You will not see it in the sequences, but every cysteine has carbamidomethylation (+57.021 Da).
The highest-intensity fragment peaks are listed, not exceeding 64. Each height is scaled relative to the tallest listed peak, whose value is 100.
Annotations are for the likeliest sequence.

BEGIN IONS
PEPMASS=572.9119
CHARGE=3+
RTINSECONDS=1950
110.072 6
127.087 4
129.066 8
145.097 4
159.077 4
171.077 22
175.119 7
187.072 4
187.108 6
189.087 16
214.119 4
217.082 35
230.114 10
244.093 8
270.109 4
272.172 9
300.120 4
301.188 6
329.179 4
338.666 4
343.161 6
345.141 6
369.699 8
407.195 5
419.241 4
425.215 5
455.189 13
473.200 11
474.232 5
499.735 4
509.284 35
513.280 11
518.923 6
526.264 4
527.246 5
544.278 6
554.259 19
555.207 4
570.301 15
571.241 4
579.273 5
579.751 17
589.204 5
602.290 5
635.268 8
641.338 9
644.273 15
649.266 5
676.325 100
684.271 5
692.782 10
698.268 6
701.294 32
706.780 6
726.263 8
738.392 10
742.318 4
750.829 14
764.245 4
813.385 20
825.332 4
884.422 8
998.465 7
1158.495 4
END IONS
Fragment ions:
676.33 → y5
217.08 → b2
701.29 → y11^2
813.39 → y6
579.75 → y9^2
189.09 → a2
644.27 → y10^2
750.83 → y12^2
692.78 → y11-NH3^2
272.17 → y2
244.09 → int. NE
884.42 → y7
635.27 → y10-H2O^2
175.12 → y1
998.47 → y8
110.07 → imm(H)
343.16 → int. VNE
407.20 → y6^2
579.27 → y4
1158.50 → y9
214.12 → int. VN
742.32 → y12-NH3^2
499.74 → y8^2
419.24 → y3
571.24 → y9-NH3^2
338.67 → y5^2
Candidate sequences: {"TDVNECNAHPCFPR": 0.99}
Modified residues: only the fixed ones
Elemental formula: C70H105N23O24S2
Matched intensity: 54%
Protein: Cartilage oligomeric matrix protein (COMP, P49747)
Residues: 126-139
Organism: Homo sapiens
Observed mass: 1715.714 Da
Stretches of unproven order: T1-D2

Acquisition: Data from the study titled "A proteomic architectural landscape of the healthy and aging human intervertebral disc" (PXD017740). The specimen is from Homo sapiens. Experimental condition: material: intervertebral disc; extract: 4M guanidine hydrochloride extract, tryptic peptides; fraction: high pH reversed-phase fraction 2. Digestion protease: trypsin. Instrument = Orbitrap Fusion Lumos; fragmentation = HCD.